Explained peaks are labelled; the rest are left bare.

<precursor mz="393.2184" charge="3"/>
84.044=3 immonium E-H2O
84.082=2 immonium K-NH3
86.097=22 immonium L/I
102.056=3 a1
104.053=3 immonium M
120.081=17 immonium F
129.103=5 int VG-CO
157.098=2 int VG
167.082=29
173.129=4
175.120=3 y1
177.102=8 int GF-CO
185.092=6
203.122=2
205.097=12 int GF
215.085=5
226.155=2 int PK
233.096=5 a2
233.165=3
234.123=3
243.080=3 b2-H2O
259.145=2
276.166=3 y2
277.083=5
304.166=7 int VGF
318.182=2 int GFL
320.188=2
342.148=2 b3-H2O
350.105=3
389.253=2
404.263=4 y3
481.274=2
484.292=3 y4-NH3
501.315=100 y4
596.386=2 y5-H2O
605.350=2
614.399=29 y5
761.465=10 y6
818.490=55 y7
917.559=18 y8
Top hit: EMVGFLPKTR
Estimated confidence: 99%
Mass error: +0.7 ppm
Bonds covered: 8 of 9
Source protein: Unconventional myosin-IXa (MYO9A, B2RTY4)
Precursor neutral mass: 1176.633 Da

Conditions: The analysed material came from Homo sapiens. Sample conditions: extract: MHC class I immunoprecipitated peptides. Enzyme field: none; sample not digested. Run on orbitrap.